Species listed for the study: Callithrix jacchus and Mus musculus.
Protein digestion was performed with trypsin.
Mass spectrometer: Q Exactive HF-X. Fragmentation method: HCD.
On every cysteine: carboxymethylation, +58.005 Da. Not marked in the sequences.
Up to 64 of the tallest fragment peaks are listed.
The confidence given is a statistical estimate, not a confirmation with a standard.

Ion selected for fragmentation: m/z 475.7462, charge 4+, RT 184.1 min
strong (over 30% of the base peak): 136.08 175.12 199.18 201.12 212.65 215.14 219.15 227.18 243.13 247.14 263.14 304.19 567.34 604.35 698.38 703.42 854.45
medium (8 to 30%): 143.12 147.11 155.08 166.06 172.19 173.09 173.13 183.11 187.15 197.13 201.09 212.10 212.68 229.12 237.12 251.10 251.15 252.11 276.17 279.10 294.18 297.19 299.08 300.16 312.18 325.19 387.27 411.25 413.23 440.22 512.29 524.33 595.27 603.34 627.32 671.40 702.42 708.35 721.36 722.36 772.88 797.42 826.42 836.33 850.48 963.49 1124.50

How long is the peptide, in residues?
Residue count: 16.

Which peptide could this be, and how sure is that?
1) ILEAVLHCHQMGVVHR [99%]

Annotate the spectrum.
m/z 199.18: a2
m/z 175.12: y1
m/z 567.34: y5
m/z 698.38: y6
m/z 247.14: y4-NH3^2
m/z 227.18: b2
m/z 411.25: y3
m/z 963.49: y8
m/z 1124.50: y9
m/z 312.18: y2
m/z 772.88: y13^2
m/z 300.16: internal-EAV

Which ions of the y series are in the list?
y1, y2, y3, y5, y6, y8, y9 and y13.

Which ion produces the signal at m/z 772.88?
That's y13^2 at m/z 772.88, in other words the last 13 residues (AVLHCHQMGVVHR), charge 2+.